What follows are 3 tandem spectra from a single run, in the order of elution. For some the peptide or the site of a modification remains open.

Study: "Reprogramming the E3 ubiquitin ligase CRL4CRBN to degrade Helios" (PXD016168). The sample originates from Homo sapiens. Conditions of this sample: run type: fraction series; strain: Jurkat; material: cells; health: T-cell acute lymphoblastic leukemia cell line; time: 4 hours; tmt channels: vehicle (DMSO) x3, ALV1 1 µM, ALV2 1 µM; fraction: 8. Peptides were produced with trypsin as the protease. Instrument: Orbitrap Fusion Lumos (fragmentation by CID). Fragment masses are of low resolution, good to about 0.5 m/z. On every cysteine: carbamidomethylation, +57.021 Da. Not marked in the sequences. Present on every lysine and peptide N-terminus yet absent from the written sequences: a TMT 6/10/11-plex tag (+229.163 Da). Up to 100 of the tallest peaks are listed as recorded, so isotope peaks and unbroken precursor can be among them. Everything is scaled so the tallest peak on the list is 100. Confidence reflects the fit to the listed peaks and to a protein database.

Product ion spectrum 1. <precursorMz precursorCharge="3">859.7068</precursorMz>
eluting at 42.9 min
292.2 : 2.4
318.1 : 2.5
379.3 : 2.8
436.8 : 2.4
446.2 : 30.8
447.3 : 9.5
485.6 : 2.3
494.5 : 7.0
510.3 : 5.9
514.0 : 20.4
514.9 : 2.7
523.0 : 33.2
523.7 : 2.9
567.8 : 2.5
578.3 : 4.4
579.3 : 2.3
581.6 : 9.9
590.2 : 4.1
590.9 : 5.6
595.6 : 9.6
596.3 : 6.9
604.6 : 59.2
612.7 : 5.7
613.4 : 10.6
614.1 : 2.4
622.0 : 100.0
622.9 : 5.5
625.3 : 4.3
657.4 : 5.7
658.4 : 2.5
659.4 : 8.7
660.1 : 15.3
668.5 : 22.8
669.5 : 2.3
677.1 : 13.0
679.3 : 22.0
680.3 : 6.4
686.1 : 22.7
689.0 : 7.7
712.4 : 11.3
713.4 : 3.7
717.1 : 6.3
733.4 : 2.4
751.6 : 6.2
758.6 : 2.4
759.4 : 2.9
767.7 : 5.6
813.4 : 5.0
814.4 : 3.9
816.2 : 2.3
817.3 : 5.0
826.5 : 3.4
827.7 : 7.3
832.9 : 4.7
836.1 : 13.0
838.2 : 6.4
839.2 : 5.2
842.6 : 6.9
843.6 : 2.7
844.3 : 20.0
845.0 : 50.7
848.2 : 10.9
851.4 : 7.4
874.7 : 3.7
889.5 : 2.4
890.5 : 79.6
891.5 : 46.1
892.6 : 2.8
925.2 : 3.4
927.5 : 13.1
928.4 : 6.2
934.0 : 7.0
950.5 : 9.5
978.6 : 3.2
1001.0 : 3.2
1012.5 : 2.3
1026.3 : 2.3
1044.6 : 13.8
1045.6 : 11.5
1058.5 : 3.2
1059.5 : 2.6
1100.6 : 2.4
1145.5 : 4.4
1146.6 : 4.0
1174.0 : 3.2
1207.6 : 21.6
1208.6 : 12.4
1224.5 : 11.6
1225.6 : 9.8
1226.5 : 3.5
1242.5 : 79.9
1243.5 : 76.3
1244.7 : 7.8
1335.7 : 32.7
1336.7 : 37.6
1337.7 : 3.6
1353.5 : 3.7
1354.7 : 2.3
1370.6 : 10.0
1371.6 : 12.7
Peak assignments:
mz,ion
379.3,y3
510.3,y4
625.3,y5
712.4,y6
813.4,y7
927.5,y8
1058.5,y9
1145.5,y10
1242.5,y11
622.0,y11²⁺
1370.6,y12
686.1,y12²⁺
844.3,y15²⁺
578.3,b3
679.3,b4
890.5,b6
1044.6,b8
523.0,b8²⁺
1207.6,b9
604.6,b9²⁺
1335.7,b10
668.5,b10²⁺
1224.5,y11-H2O
659.4,b10-H2O²⁺
680.3,b4 M+1
713.4,y6 M+1
891.5,b6 M+1
928.4,y8 M+1
1045.6,b8 M+1
1059.5,y9 M+1
1146.6,y10 M+1
1208.6,b9 M+1
1225.6,y11-H2O M+1
1243.5,y11 M+1
Top hit: NSM[Oxidation]TPNPGYQPSMNTSDMM[Oxidation]GR (leaning, 75%); or NSM[Oxidation]TPNPGYQPSMNTSDM[Oxidation]MGR (doubtful, 20%)
Too few site-determining ions to place the modification firmly.

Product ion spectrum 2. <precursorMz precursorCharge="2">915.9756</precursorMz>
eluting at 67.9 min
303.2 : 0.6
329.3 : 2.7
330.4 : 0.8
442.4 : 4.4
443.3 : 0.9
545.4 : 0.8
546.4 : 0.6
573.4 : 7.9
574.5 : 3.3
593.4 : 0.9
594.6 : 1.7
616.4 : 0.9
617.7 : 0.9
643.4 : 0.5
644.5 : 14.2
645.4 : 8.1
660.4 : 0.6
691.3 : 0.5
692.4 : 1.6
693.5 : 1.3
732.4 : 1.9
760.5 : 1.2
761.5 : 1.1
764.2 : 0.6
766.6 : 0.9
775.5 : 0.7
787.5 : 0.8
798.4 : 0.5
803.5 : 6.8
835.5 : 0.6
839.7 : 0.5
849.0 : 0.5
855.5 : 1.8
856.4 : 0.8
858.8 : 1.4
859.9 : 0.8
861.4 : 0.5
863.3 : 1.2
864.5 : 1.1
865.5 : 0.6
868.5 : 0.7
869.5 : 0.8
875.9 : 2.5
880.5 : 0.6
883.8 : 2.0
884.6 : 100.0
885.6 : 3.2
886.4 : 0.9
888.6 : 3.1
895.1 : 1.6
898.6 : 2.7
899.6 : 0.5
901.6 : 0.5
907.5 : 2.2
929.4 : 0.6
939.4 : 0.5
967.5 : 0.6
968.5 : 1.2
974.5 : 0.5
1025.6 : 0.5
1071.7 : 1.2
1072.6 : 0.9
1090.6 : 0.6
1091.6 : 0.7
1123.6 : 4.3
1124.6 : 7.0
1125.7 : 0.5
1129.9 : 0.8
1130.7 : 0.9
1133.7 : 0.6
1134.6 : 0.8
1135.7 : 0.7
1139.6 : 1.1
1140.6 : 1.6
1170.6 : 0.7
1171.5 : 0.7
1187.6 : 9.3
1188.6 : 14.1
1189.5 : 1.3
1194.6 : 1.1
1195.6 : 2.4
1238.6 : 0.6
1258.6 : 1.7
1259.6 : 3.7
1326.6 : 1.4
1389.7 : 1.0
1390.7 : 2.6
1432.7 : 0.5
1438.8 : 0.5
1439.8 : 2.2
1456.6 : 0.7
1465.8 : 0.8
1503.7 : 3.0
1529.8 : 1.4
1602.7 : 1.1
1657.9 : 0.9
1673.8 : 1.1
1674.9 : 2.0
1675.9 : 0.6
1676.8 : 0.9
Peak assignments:
mz,ion
1187.6,y10
329.3,b1
442.4,b2
573.4,b3
644.5,b4
888.6,y7-H2O
443.3,b2 M+1
574.5,b3 M+1
Top hit: VLMAPPSM[Oxidation]VNNEQR (fairly confident, 90%)

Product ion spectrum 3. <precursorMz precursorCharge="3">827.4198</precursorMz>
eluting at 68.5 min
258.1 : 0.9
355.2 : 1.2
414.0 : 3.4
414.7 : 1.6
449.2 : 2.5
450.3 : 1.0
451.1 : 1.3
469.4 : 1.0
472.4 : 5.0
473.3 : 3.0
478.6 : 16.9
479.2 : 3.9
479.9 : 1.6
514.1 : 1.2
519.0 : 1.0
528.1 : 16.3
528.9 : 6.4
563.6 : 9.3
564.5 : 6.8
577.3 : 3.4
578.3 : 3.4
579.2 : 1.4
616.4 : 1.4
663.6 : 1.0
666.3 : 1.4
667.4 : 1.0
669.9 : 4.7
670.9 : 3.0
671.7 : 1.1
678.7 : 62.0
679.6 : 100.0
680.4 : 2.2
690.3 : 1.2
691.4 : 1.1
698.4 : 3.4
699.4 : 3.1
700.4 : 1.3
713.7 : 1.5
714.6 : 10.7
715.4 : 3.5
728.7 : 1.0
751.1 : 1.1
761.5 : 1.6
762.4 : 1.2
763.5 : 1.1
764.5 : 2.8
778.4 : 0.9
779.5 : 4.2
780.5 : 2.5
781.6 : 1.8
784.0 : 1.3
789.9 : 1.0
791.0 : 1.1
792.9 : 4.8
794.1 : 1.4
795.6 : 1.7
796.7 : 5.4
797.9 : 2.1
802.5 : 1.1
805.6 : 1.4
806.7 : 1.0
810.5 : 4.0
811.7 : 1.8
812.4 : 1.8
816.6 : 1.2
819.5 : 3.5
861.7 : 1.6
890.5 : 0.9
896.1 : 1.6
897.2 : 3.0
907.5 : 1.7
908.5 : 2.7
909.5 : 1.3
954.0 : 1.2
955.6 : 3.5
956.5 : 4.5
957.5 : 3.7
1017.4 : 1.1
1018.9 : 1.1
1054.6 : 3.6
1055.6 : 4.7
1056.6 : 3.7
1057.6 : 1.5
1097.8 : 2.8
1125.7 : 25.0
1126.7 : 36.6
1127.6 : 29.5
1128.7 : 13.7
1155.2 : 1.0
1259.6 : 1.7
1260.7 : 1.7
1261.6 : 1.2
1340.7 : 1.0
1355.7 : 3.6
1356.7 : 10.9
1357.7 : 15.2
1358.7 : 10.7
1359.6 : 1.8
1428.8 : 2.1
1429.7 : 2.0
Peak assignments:
mz,ion
449.2,y3
577.3,y4
1355.7,y12
678.7,y12²⁺
956.5,y17²⁺
472.4,b2
698.4,b4
955.6,b6
478.6,b6²⁺
1054.6,b7
528.1,b7²⁺
1125.7,b8
563.6,b8²⁺
796.7,b13²⁺
450.3,y3 M+1
Top hit: ELPEQEVAPPSGQQALQCNR (confident, 99%)